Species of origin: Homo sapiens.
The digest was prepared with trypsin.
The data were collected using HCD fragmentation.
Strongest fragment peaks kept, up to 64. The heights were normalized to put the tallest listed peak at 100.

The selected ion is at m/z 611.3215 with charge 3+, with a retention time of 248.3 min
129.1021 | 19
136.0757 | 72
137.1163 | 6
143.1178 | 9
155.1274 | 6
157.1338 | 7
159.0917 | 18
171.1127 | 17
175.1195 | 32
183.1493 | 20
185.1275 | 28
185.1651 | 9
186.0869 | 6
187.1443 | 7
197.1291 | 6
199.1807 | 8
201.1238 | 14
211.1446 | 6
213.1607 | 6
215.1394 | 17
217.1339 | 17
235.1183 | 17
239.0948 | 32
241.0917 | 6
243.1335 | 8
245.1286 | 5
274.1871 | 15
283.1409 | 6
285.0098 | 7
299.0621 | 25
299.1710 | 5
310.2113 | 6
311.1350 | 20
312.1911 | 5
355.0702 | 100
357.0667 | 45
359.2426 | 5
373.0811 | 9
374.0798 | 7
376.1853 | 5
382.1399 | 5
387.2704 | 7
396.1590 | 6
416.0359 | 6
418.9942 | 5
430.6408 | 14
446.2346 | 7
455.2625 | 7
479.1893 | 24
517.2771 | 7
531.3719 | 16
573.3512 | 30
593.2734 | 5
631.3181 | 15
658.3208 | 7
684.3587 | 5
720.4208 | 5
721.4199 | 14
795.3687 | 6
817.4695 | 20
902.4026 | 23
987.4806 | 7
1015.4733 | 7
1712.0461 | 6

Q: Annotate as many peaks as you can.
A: {"Imm-W": 159.0917, "y_1": 175.1195, "y_2": 274.1871, "a_4": 283.1409, "b_4": 311.1350, "y_3": 387.2704, "internal PHED": 479.1893, "y_4": 573.3512, "b_7": 658.3208, "y_5": 720.4208, "y_6": 817.4695, "b_9": 902.4026, "b_10": 1015.4733}

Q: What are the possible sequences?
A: (-17.03)-QAGALPHEDLPFWLVR (99%)

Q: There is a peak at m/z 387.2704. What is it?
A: m/z 387.2704 represents y_3, namely the last 3 residues (LVR), charge 1+.

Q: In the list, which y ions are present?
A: y1, y2, y3, y4, y5 and y6.

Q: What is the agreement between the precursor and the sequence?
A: Compared with the calculated m/z (611.3212), the error amounts to +0.5 ppm.